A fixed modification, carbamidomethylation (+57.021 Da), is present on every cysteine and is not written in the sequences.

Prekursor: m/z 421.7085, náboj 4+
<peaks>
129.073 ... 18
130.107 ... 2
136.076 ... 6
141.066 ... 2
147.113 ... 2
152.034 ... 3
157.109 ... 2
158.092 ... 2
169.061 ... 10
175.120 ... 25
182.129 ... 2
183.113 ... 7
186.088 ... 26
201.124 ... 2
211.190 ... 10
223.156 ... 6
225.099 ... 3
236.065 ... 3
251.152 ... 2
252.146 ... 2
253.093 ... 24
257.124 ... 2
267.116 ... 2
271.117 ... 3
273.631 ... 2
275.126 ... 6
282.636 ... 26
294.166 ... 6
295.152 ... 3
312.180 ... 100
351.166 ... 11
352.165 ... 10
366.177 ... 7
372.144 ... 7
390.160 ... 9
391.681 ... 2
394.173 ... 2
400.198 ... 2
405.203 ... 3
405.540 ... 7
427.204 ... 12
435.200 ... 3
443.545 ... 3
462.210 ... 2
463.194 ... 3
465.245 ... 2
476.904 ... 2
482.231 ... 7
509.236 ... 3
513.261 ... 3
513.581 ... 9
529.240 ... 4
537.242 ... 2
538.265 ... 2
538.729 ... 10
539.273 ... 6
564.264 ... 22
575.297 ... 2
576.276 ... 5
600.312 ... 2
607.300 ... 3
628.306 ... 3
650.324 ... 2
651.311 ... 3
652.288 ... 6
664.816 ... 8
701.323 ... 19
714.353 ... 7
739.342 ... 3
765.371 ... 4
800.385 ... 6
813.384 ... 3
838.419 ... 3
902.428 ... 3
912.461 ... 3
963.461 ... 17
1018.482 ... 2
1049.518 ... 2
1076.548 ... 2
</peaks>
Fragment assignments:
175.120	y1
312.180	y2
427.204	y3
564.264	y4
282.636	y4++
701.323	y5
351.166	y5++
800.385	y6
963.461	y7
482.231	y7++
1076.548	y8
607.300	y9++
405.203	y9+++
664.816	y10++
443.545	y10+++
714.353	y11++
538.265	y13+++
257.124	b3
157.109	y1-H2O
158.092	y1-NH3
294.166	y2-H2O
295.152	y2-NH3
273.631	y4-H2O++
186.088	internal GQ
223.156	internal HI-CO
225.099	internal DH-CO
251.152	internal HI
253.093	internal DH
275.126	internal HH
352.165	internal VDH
366.177	internal DHI
400.198	internal YVH
465.245	internal VDHI
529.240	internal DHIY
136.076	immonium Y
Sequences that fit:
1. AGQVDHIYVHHDHR | 0.99
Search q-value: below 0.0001 | Protein: Acetyltransferase, GNAT family (BruAb1_1881, Q57AZ1) | Taxon: Brucella abortus | Observed mass: 1682.805 Da

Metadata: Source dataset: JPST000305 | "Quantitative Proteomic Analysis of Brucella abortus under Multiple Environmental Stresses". organism=Brucella abortus. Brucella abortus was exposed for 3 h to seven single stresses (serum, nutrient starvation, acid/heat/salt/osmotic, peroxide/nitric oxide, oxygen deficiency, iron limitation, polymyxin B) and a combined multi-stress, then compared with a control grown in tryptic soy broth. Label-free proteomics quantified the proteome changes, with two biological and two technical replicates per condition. Conditions of this sample: strain: 104-M; material: cells. Digestion protease: trypsin. Recorded on Q Exactive.